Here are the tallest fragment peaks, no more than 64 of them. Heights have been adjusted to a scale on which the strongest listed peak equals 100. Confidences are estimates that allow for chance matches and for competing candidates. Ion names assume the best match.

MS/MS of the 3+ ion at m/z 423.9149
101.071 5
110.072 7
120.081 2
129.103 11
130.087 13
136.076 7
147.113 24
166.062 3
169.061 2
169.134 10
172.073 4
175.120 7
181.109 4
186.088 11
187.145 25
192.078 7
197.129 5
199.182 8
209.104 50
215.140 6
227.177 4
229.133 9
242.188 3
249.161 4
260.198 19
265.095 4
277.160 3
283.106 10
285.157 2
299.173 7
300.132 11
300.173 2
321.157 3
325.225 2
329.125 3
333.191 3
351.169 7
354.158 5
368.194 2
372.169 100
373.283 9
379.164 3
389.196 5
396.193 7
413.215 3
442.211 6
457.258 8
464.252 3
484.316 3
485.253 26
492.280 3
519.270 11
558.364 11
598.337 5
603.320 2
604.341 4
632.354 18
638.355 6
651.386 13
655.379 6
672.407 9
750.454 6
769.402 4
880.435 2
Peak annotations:
- 147.113: y1
- 260.198: y2
- 373.283: y3
- 187.145: y3²⁺
- 558.364: y5
- 672.407: y6
- 209.104: b2
- 372.169: b3
- 485.253: b4
- 598.337: b5
- 769.402: b7
- 129.103: y1-H2O
- 130.087: y1-NH3
- 242.188: y2-H2O
- 484.316: y4-NH3
- 655.379: y6-NH3
- 354.158: b3-H2O
- 880.435: b8-NH3
- 181.109: a2
- 457.258: a4
- 172.073: internal NG
- 186.088: internal GQ
- 199.182: internal IL-CO
- 227.177: internal IL
- 285.157: internal LNG
- 299.173: internal GQI
- 300.132: internal NGQ
- 413.215: internal LNGQ
- 101.071: immonium Q
- 110.072: immonium H
- 136.076: immonium Y
Rank 1: AHYILNGQILK
Estimated confidence: 99%
Chemical formula: C59H96N16O15 | Precursor mass error: -1.0 ppm | Share of listed intensity explained: 69% | Bonds covered: 9 of 10 | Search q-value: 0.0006 | Source protein: Pregnancy zone protein-like isoform X1 (LOC113922136, A0A6J2D000) | Position in protein: 476-486 | Taxon: Zalophus californianus | Precursor neutral mass: 1268.723 Da | Order not fixed by the main ion series: A1-H2

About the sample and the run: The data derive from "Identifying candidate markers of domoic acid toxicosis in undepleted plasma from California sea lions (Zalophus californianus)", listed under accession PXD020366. The sample material stems from Zalophus californianus. Sample conditions: material: plasma, undepleted. Digest: trypsin. Data were collected on Orbitrap Fusion Lumos.